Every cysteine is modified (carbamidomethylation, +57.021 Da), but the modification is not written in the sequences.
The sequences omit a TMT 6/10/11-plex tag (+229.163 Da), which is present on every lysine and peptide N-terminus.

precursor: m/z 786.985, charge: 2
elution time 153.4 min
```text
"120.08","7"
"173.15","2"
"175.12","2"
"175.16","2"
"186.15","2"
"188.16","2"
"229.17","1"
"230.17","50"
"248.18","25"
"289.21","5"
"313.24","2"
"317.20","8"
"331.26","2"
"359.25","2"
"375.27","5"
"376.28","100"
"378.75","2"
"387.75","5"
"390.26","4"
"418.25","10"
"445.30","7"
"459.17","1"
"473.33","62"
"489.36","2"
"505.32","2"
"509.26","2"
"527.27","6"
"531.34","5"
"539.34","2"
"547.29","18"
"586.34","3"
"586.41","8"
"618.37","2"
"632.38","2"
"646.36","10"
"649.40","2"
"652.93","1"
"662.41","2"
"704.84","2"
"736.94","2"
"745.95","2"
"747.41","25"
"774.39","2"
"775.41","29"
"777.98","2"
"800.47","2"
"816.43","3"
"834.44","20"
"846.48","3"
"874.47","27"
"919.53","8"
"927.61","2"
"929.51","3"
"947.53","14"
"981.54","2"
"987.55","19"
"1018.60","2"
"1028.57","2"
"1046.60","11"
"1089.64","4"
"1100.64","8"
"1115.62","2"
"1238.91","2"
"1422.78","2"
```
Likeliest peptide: STEVEVLLPK, 0.99
Elemental formula: C66[13C]8H127N13[15N]2O21
Monoisotopic mass: 1571.9540 Da
Matched intensity: 69%
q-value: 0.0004
Source protein: Serpin B9 (SERPINB9, P50453)
Residues: 262-271
Measured neutral mass: 1571.955 Da
Peak assignments: y1 376.28, y2 473.33, tag ion 230.17, b5 775.41, b6 874.47, a5 747.41, b7 987.55, b3 547.29, b2 418.25, b4 646.36, b1 317.20, y3 586.41, b8 1100.64, a1 289.21, a2 390.26, a6 846.48, a4 618.37, parent-H2O^2+ 777.98, y6 927.61, y1-NH3 359.25

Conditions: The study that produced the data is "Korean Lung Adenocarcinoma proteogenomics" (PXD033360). The origin of the sample is Homo sapiens. Conditions of this sample: material: lung tissue; clinical group: never-smoker lung adenocarcinoma without EGFR or ALK alteration; extract: tryptic peptides, high-pH reversed-phase fraction, global proteome; fraction: 18. Digestion was done with trypsin. Fragmentation by HCD; spectra measured on Q Exactive.